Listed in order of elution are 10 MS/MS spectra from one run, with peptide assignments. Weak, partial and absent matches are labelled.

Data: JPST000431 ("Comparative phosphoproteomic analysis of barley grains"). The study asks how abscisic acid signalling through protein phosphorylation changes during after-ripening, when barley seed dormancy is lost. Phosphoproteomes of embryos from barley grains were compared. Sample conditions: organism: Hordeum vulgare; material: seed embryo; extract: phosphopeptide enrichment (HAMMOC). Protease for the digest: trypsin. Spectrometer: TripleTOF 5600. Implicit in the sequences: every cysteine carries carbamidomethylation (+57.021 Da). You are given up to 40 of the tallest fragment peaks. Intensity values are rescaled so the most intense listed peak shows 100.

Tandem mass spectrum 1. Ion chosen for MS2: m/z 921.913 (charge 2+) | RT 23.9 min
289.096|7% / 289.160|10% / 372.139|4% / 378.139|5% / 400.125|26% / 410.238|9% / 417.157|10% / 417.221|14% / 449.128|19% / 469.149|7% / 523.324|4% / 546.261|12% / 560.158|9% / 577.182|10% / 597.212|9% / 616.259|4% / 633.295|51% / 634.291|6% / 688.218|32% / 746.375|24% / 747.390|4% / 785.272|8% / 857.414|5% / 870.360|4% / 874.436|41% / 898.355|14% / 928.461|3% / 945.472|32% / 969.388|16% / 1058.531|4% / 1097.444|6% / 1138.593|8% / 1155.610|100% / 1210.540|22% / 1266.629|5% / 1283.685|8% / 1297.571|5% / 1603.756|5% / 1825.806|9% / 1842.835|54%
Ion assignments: 289.096 [int. QC], 289.160 [y_2], 372.139 [a_3], 400.125 [b_3], 410.238 [int. QPLA], 417.221 [y_3], 449.128 [int. QCC], 523.324 [int. PLAQI], 546.261 [y_4], 560.158 [b_4], 577.182 [int. QCCQ], 616.259 [y_5-NH3], 633.295 [y_5], 688.218 [b_5], 746.375 [y_6], 785.272 [b_6], 857.414 [y_7-NH3], 870.360 [a_7], 874.436 [y_7], 898.355 [b_7], 928.461 [y_8-NH3], 945.472 [y_8], 969.388 [b_8], 1097.444 [b_9], 1138.593 [y_10-NH3], 1155.610 [y_10], 1210.540 [b_10], 1266.629 [y_11-NH3], 1283.685 [y_11], 1297.571 [b_11], 1603.756 [y_13]
Best match: (pyro)-QQCCQPLAQISEQNR
Est. probability: 99%
Also possible: none
Formula: C73H119N25O27S2
Monoisotopic mass: 1841.8149 Da
Neutral mass: 1841.811 Da
Order taken from the database: Q1-Q2, N14-R15

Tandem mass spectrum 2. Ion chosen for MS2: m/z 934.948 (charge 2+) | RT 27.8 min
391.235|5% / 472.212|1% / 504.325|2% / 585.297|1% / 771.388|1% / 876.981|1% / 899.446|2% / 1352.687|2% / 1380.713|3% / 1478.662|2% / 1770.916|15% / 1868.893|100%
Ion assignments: 391.235 [y_3], 472.212 [b_4], 504.325 [y_4], 585.297 [b_5], 771.388 [b_7], 899.446 [b_8], 1380.713 [b_13-H3PO4], 1478.662 [b_13], 1868.893 [prec]
Best match: REGEISVQNS(ph)GQLPFK
Est. probability: 90%
Also possible: none
Formula: C77H126N23O29P
Monoisotopic mass: 1867.8829 Da
Neutral mass: 1867.881 Da
Order taken from the database: R1-E4, S6-V7, N9-Q12, P14-K16

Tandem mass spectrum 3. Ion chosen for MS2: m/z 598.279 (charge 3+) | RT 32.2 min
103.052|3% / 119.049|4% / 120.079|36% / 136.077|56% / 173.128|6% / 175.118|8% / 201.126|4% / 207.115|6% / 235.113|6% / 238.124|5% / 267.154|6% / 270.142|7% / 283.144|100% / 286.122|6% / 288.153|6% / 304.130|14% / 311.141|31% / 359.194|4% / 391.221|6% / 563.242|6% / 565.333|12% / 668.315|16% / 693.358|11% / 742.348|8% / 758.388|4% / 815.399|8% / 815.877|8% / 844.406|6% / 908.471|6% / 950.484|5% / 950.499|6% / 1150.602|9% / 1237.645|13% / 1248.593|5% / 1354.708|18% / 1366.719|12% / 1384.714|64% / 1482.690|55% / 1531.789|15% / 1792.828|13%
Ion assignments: 120.079 [Imm-F], 136.077 [Imm-Y], 173.128 [int. SL-CO], 175.118 [y_1], 201.126 [int. SL], 283.144 [a_2], 311.141 [b_2], 359.194 [int. SSLA], 391.221 [int. PHR], 565.333 [y_4], 668.315 [y_12++], 950.499 [y_9-H3PO4], 1150.602 [y_11-H3PO4], 1237.645 [y_12-H3PO4], 1248.593 [y_11], 1384.714 [y_13-H3PO4], 1482.690 [y_13], 1531.789 [y_14-H3PO4], 1792.828 [prec]
Best match: YFFSSLAASSS(ph)PHRR
Est. probability: 65%
Also possible: YFFSSLAASS(ph)SPHRR [10%]; YFFSSLAAS(ph)SSPHRR [10%]
The fragments leave the site open.
Neutral mass: 1791.815 Da

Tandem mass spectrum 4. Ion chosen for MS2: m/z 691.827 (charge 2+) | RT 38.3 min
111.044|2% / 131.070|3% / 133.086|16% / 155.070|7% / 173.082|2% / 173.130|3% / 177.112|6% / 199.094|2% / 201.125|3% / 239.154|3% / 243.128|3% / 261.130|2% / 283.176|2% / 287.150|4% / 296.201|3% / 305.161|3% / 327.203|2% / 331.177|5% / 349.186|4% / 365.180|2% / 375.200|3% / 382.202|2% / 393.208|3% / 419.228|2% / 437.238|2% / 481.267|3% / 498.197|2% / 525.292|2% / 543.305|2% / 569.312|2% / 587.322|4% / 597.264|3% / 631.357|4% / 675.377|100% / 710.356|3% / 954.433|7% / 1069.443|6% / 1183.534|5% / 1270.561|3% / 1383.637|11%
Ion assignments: 173.130 [a_2], 201.125 [b_2], 296.201 [b_3-H2O], 498.197 [y_4], 597.264 [y_5], 710.356 [y_6], 954.433 [y_8], 1069.443 [y_9]
Best match: LSIDDELVSS(ph)PK
Est. probability: 65%
Also possible: LSIDDELVS(ph)SPK [25%]
The fragments leave the site open.
Neutral mass: 1381.639 Da

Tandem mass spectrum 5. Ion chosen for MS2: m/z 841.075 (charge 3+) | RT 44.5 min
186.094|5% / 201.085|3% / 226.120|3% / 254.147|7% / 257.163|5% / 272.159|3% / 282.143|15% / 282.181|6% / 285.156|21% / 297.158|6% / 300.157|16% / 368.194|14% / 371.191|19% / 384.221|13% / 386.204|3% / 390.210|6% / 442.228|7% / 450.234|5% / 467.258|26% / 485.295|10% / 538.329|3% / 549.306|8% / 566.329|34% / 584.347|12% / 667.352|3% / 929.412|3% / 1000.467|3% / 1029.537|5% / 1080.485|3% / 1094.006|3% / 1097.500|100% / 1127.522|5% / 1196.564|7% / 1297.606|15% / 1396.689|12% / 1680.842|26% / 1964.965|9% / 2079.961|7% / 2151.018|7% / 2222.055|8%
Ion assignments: 201.085 [b_2], 272.159 [a_3], 282.143 [b_3-H2O], 300.157 [b_3], 368.194 [int. PQAA], 371.191 [b_4], 384.221 [int. QAAL], 442.228 [b_5], 1029.537 [y_11-H3PO4], 1127.522 [y_11], 1964.965 [y_21], 2079.961 [y_22], 2151.018 [y_23], 2222.055 [y_24]
Best match: (ac)-ASVAADPQAALAGAGTPPHSGS(ph)PVAAK
Est. probability: 45%
Also possible: (ac)-ASVAADPQAALAGAGTPPHS(ph)GSPVAAK [10%]
The fragments leave the site open.
Neutral mass: 2520.203 Da

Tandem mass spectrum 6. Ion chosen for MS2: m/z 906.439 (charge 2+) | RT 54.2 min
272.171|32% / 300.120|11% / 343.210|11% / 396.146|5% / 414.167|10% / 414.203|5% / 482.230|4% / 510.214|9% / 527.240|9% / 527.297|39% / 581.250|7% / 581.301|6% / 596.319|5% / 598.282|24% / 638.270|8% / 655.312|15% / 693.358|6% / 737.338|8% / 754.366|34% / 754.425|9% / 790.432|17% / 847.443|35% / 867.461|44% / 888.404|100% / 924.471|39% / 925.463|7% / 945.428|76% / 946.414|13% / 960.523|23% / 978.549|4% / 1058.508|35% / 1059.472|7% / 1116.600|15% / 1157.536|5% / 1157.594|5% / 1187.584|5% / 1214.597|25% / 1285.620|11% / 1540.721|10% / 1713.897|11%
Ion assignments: 272.171 [y_2], 300.120 [int. PSD], 343.210 [y_3], 396.146 [b_4-H2O], 414.167 [b_4], 510.214 [b_5-NH3], 527.240 [b_5], 527.297 [y_5], 581.250 [b_6-NH3], 596.319 [y_6-H3PO4], 598.282 [b_6], 638.270 [b_7-NH3], 655.312 [b_7], 693.358 [y_7-H3PO4], 737.338 [b_8-NH3], 754.366 [b_8], 790.432 [y_8-H3PO4], 847.443 [y_9-H3PO4], 867.461 [b_9], 888.404 [y_8], 924.471 [b_10], 945.428 [y_9], 960.523 [y_10-H3PO4], 1058.508 [y_10], 1116.600 [y_12-H3PO4], 1157.594 [y_11], 1187.584 [b_13-H3PO4], 1214.597 [y_12], 1285.620 [y_13], 1540.721 [b_16]
Best match: NPSDLAGVLGPPS(ph)PSAPR
Est. probability: 99%
Also possible: none
Formula: C75H123N22O28P
Monoisotopic mass: 1810.8615 Da
Neutral mass: 1810.863 Da
Order taken from the database: N1-D4, P11-S13, P14-S15, P17-R18

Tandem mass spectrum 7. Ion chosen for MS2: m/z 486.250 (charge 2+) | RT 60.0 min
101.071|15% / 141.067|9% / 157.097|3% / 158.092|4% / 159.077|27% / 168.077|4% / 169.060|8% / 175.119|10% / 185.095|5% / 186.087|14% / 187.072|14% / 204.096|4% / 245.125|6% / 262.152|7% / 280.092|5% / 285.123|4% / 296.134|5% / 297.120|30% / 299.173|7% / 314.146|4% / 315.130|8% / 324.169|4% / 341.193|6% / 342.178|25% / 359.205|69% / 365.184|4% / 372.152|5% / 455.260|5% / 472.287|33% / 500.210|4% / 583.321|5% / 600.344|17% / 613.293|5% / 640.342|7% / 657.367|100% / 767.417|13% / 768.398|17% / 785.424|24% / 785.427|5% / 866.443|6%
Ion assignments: 101.071 [Imm-Q], 158.092 [y_1-NH3], 159.077 [a_2], 169.060 [b_2-H2O], 175.119 [y_1], 186.087 [int. QG], 187.072 [b_2], 245.125 [y_2-NH3], 262.152 [y_2], 297.120 [b_3-H2O], 299.173 [int. GQL], 314.146 [int. QGQ], 315.130 [b_3], 341.193 [y_3-H2O], 342.178 [y_3-NH3], 359.205 [y_3], 372.152 [b_4], 455.260 [y_4-NH3], 472.287 [y_4], 500.210 [b_5], 583.321 [y_5-NH3], 600.344 [y_5], 613.293 [b_6], 640.342 [y_6-NH3], 657.367 [y_6], 767.417 [y_7-H2O], 768.398 [y_7-NH3], 785.427 [y_7]
Best match: DAQGQLPSR
Est. probability: 99%
Also possible: none
Formula: C39H66N14O15
Monoisotopic mass: 970.4832 Da
Neutral mass: 970.485 Da
Order taken from the database: D1-A2

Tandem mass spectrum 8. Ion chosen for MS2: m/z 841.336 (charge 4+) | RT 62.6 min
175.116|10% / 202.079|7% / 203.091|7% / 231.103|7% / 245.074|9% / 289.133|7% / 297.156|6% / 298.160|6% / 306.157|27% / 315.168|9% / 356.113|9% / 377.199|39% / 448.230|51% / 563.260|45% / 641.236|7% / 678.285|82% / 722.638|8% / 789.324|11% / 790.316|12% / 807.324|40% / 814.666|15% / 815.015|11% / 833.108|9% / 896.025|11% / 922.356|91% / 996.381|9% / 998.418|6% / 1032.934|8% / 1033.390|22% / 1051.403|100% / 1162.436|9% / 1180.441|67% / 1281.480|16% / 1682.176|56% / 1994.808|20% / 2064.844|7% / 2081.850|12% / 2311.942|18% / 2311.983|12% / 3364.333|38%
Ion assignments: 175.116 [y_1], 202.079 [b_2], 245.074 [int. ED], 289.133 [y_2-NH3], 297.156 [b_3-H2O], 306.157 [y_2], 315.168 [b_3], 377.199 [y_3], 448.230 [y_4], 563.260 [y_5], 641.236 [y_11++], 678.285 [y_6], 789.324 [y_7-H2O], 790.316 [y_7-NH3], 807.324 [y_7], 922.356 [y_8], 1033.390 [y_9-H2O], 1051.403 [y_9], 1162.436 [y_10-H2O], 1180.441 [y_10], 1281.480 [y_11], 1994.808 [b_20], 2064.844 [b_21-NH3], 2081.850 [b_21], 2311.942 [b_23]
Best match: NSIAGHGHDHDHGQDTGGSNSTEEDEDDAAMR
Est. probability: 90%
Also possible: none
Formula: C129H192N46O59S
Monoisotopic mass: 3361.3158 Da
Neutral mass: 3361.315 Da
Order taken from the database: N1-S2, A4-N20

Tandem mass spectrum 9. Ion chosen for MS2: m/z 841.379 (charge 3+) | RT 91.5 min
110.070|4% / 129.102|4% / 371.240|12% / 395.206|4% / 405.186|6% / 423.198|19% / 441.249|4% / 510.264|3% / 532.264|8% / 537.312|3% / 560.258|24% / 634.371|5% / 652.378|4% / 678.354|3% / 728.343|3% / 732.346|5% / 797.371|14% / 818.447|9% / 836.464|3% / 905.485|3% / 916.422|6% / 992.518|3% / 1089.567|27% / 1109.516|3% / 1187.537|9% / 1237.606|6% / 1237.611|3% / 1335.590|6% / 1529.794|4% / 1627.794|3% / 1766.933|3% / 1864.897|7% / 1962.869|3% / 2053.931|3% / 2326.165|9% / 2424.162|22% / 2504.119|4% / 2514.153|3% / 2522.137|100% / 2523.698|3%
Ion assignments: 110.070 [Imm-H], 371.240 [y_3], 395.206 [a_4], 405.186 [b_4-H2O], 423.198 [b_4], 532.264 [a_5], 537.312 [y_5-H3PO4], 560.258 [b_5], 634.371 [y_6-H3PO4], 728.343 [b_7], 732.346 [y_6], 797.371 [b_8-H3PO4], 818.447 [y_8-H3PO4], 905.485 [y_9-H3PO4], 916.422 [y_8], 992.518 [y_10-H3PO4], 1089.567 [y_11-H3PO4], 1109.516 [b_12-H3PO4], 1187.537 [y_11], 1237.606 [b_13-H3PO4], 1335.590 [b_13], 1529.794 [y_16-H3PO4], 1627.794 [y_16], 1864.897 [y_19-H3PO4], 1962.869 [y_19], 2053.931 [b_21-H3PO4]
Best match: (ac)-AATHHPAS(ph)PTGGKPSSPSPPS(ph)PVR
Est. probability: 90%
Also possible: (ac)-AATHHPAS(ph)PTGGKPSSPS(ph)PPSPVR [5%]
The fragments leave the site open.
Formula: C102H162N32O39P2
Monoisotopic mass: 2521.1152 Da
Neutral mass: 2521.115 Da
Order taken from the database: A1-H4, P6-A7, P9-K13, P14-S16, P17-S18, P19-S21, P22-R24

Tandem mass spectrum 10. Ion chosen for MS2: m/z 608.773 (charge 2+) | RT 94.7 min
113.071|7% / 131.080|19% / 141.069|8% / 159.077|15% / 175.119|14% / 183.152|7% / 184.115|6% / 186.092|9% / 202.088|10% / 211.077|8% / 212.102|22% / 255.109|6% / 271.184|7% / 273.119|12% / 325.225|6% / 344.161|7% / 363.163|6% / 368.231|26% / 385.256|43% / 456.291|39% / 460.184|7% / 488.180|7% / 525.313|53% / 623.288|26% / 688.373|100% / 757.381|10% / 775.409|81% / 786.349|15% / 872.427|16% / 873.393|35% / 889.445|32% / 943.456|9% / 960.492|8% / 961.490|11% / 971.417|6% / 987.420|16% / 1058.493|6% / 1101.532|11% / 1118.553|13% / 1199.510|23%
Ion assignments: 131.080 [a_2], 159.077 [b_2], 175.119 [y_1], 212.102 [b_3-H2O], 255.109 [int. SAN-H2O], 273.119 [int. SAN], 344.161 [b_4], 368.231 [y_3-NH3], 385.256 [y_3], 456.291 [y_4], 525.313 [y_5-H3PO4], 623.288 [y_5], 688.373 [y_6-H3PO4], 775.409 [y_7-H3PO4], 786.349 [y_6], 873.393 [y_7], 889.445 [y_8-H3PO4], 960.492 [y_9-H3PO4], 987.420 [y_8]
Best match: ASANSYS(ph)APIR
Est. probability: 99%
Also possible: none
Formula: C48H78N15O20P
Monoisotopic mass: 1215.5285 Da
Neutral mass: 1215.531 Da
Order taken from the database: A1-S2, P9-I10